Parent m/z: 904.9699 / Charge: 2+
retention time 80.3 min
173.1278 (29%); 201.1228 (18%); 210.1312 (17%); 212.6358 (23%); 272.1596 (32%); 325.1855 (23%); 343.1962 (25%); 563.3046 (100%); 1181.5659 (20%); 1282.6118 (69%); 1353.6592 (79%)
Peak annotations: 563.3046: y5, 1181.5659: y11, 1282.6118: y12 +T, 1353.6592: y13 +A, 201.1228: b2 +SL, 272.1596: b3 +A, 343.1962: b4 +A, 325.1855: b4-H2O, 173.1278: a2
Matches:
1. SLAALATDEAGFVPGPHR, probability 90%
PTMs: none
Elemental formula: C80H125N23O25
Error: +2.0 ppm
Explained intensity: 91%
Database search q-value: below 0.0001

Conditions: Source organism: Microbacterium sp. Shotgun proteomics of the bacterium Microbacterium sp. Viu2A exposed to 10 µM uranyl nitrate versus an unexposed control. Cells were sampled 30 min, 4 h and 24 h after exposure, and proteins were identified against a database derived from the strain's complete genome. Peptides were generated by digestion with trypsin. The peptides were measured on Q Exactive HF.